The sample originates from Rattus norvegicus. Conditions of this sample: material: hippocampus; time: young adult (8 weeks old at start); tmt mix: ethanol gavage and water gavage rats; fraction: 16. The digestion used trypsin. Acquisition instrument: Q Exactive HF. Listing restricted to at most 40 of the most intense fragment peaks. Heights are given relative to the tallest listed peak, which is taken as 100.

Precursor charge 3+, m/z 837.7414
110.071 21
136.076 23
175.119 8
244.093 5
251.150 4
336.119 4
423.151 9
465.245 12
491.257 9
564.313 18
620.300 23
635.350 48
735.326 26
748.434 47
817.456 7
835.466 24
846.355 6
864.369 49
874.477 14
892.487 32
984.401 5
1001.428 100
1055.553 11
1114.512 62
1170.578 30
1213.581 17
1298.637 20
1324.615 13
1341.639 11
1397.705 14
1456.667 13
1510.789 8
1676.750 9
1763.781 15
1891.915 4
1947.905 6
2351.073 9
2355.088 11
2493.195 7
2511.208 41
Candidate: (tmtpro)-C(cam)VALSGYDQVLHEDETTNR
Est. probability: 0.99
Chemical formula: C99[13C]7H168N28[15N]2O38S
Protein match: Guanine nucleotide-binding protein G(o) subunit alpha (Gnao1, P59215)
Precursor neutral mass: 2510.202 Da
Peptide ends: one end was not made by the enzyme
Identified fragments: [(110.071, "H immonium"), (136.076, "Y immonium"), (175.119, "y1+"), (244.093, "internal-DQ"), (251.150, "internal-LH"), (336.119, "internal-GYD"), (423.151, "internal-SGYD"), (465.245, "b1+"), (491.257, "y4+"), (564.313, "b2+"), (620.300, "y5+"), (635.350, "b3+"), (735.326, "y6+"), (748.434, "b4+"), (817.456, "b5-H2O+"), (835.466, "b5+"), (846.355, "y7-H2O+"), (864.369, "y7+"), (874.477, "b6-H2O+"), (892.487, "b6+"), (984.401, "y8-NH3+"), (1001.428, "y8+"), (1055.553, "b7+"), (1114.512, "y9+"), (1170.578, "b8+"), (1213.581, "y10+"), (1298.637, "b9+"), (1324.615, "y11-NH3+"), (1341.639, "y11+"), (1397.705, "b10+"), (1456.667, "y12+"), (1510.789, "b11+"), (1676.750, "y14+"), (1763.781, "y15+"), (1891.915, "b14+"), (1947.905, "y17+"), (2511.208, "prec+")]